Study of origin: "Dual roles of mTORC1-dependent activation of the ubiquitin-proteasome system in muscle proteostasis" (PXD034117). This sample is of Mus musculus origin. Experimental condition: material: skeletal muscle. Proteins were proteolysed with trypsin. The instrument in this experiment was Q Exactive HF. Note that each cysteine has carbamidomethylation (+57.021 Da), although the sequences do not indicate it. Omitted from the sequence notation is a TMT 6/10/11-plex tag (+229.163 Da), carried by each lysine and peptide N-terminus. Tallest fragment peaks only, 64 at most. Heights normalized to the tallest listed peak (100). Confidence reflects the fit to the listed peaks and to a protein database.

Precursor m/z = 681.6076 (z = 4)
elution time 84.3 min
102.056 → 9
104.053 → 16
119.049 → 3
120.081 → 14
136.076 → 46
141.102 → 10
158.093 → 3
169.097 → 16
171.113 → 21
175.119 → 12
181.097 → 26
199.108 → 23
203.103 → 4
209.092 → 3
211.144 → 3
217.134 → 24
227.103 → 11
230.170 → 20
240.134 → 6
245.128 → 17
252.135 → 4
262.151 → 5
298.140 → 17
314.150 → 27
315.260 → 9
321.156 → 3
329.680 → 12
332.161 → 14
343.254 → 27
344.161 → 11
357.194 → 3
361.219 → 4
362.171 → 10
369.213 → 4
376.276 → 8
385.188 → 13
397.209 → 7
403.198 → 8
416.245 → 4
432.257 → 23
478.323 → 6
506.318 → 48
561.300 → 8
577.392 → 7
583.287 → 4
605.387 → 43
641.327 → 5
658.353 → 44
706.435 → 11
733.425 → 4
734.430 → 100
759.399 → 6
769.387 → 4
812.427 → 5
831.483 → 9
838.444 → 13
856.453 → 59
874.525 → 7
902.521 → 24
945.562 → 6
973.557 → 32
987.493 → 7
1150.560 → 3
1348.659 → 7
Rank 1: LYVEPAAPFSAPTYMPTPEAVSR
Confidence in the match: secure
Chemical formula: C123[13C]4H192N27[15N]O36S
Calculated mass: 2722.3879 Da
Backbone bonds with an ion: 18 of 22
Protein: Titin (Ttn, A2ASS6)
Protein positions: 1381-1403
Protein's organism: Mus musculus
Measured neutral mass: 2722.401 Da
Residues whose order the peaks leave open: P8-A11, P12-T13
Assigned peaks:
- y1, 175.119
- y2, 262.151
- y3, 361.219
- y4, 432.257
- y5, 561.300
- y6, 658.353
- y6²⁺, 329.680
- y7, 759.399
- y8, 856.453
- y9, 987.493
- y10, 1150.560
- y12, 1348.659
- b1, 343.254
- b2, 506.318
- b3, 605.387
- b4, 734.430
- b5, 831.483
- b6, 902.521
- b7, 973.557
- y1-NH3, 158.093
- y2-NH3, 245.128
- y6-NH3, 641.327
- y8-H2O, 838.444
- a1, 315.260
- a2, 478.323
- a3, 577.392
- a4, 706.435
- a6, 874.525
- a7, 945.562
- int. PA-CO, 141.102
- int. PA, 169.097
- int. AV, 171.113
- int. PT-H2O, 181.097
- int. PT, 199.108
- int. EP-H2O, 209.092
- int. EP, 227.103
- int. PAA, 240.134
- int. EPA, 298.140
- int. PFS-H2O, 314.150
- int. PFS, 332.161
- int. PTY-H2O, 344.161
- int. PTY, 362.171
- int. VEPA, 397.209
- int. APFS, 403.198
- E immonium, 102.056
- M immonium, 104.053
- F immonium, 120.081
- Y immonium, 136.076
- intact tag, 230.170